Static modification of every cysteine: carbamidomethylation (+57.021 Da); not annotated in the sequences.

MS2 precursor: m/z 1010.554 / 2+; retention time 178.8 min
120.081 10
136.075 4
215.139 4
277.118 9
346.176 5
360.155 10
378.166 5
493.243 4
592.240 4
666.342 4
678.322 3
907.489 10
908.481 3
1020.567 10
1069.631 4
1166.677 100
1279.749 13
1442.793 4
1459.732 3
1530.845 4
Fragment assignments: 1069.631 [y9], 1166.677 [y10], 277.118 [b2], 378.166 [b3], 360.155 [b3-H2O], 215.139 [int TL], 666.342 [int PPLTQE], 120.081 [imm F], 136.075 [imm Y]
Proposed peptides: {"FETLSYLPPLTQEQLLK": 0.90}
Elemental formula: C95H150N20O28; Explained intensity: 70%; Bond coverage: 4 of 16; Neutral mass: 2019.093 Da

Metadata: For digestion, trypsin was used. The experiment used Q Exactive as its mass spectrometer.